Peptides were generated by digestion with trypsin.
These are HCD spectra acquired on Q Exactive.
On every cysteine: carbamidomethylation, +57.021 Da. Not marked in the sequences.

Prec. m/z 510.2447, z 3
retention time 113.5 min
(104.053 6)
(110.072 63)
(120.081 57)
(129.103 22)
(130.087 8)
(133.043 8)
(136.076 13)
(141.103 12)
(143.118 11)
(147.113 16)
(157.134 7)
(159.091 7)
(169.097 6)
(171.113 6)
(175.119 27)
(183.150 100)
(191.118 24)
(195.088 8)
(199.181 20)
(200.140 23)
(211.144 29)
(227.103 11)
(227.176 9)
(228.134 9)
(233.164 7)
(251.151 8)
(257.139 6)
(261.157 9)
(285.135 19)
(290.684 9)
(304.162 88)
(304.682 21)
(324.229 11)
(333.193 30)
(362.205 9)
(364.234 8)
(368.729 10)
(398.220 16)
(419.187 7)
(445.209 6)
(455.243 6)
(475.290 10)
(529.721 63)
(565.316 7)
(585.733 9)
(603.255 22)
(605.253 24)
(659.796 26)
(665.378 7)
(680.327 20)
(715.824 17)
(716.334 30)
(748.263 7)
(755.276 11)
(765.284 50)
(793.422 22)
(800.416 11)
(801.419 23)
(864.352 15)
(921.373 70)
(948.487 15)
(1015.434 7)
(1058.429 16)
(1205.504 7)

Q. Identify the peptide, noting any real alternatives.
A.
#1 PIIFHGVCGEDER, probability 0.99

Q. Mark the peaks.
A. 110.072 [H immonium] | 120.081 [F immonium] | 133.043 [C(cam) immonium] | 175.119 [y(1)+] | 183.150 [a(2)+] | 195.088 [int HG] | 199.181 [int II-CO] | 211.144 [b(2)+] | 227.176 [int II] | 257.139 [int FH-CO] | 285.135 [int FH] | 304.162 [y(2)+] | 304.682 [b(5)++] | 324.229 [b(3)+] | 333.193 [b(6)++] | 398.220 [int IFH] | 419.187 [y(3)+] | 455.243 [int IFHG] | 529.721 [y(9)++] | 603.255 [y(10)++] | 605.253 [y(5)+] | 659.796 [y(11)++] | 665.378 [b(6)+] | 716.334 [y(12)++] | 748.263 [y(6)-NH3+] | 765.284 [y(6)+] | 864.352 [y(7)+] | 921.373 [y(8)+] | 1058.429 [y(9)+] | 1205.504 [y(10)+]

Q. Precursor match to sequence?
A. Calculated m/z: 510.2453; error: -1.1 ppm.

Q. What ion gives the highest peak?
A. m/z 183.150 is due to a(2)+, that is, the first 2 residues (PI), charge 1+, minus CO.

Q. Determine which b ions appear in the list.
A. b2, b3, b5 and b6.